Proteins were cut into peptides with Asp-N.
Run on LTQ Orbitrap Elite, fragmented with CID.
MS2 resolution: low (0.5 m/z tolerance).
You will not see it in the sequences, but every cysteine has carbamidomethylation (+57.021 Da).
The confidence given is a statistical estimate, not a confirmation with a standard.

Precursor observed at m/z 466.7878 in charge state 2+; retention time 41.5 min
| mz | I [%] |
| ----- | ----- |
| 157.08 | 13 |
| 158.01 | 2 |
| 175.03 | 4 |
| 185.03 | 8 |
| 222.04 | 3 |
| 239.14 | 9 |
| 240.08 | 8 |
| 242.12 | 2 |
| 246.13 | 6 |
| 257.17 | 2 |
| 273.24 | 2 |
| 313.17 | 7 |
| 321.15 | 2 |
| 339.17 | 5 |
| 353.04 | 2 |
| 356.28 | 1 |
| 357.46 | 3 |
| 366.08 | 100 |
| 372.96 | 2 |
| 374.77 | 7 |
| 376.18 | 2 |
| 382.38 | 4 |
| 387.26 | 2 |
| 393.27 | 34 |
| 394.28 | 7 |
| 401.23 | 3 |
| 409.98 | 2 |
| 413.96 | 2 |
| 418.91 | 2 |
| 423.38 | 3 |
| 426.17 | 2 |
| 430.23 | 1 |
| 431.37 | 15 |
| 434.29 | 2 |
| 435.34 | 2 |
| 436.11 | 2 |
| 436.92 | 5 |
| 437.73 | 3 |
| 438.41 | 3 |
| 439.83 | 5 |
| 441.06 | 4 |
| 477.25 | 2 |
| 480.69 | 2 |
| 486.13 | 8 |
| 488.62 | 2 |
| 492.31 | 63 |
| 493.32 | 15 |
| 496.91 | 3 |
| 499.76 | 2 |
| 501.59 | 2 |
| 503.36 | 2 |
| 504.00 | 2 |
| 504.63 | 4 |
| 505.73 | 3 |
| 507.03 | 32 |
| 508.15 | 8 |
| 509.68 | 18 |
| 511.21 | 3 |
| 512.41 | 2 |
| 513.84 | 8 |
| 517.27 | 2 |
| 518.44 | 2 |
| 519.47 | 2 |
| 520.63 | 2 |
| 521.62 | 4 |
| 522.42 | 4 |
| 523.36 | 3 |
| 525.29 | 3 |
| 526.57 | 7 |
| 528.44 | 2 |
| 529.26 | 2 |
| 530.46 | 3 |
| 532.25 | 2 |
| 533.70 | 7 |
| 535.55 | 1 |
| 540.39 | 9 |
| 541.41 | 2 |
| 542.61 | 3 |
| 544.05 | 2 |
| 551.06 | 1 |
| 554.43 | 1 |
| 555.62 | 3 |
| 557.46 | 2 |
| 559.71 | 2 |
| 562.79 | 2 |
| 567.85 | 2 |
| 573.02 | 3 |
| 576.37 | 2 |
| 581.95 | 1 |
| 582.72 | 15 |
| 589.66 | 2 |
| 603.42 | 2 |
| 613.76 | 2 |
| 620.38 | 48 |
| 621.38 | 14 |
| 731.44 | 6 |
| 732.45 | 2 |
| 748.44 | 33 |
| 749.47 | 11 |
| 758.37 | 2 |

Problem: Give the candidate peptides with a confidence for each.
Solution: AIQKVFAR
Conf.: 0.99
Also possible: n/a

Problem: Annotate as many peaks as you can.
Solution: 157.08 [y1-H2O or a2], 175.03 [y1], 185.03 [b2], 246.13 [y2], 313.17 [b3], 393.27 [y3], 394.28 [y3 isotope], 431.37 [y7^2+], 492.31 [y4], 493.32 [y4 isotope], 540.39 [b5], 541.41 [b5 isotope], 620.38 [y5], 621.38 [y5 isotope], 731.44 [y6-NH3], 732.45 [y6-NH3 isotope], 748.44 [y6], 749.47 [y6 isotope]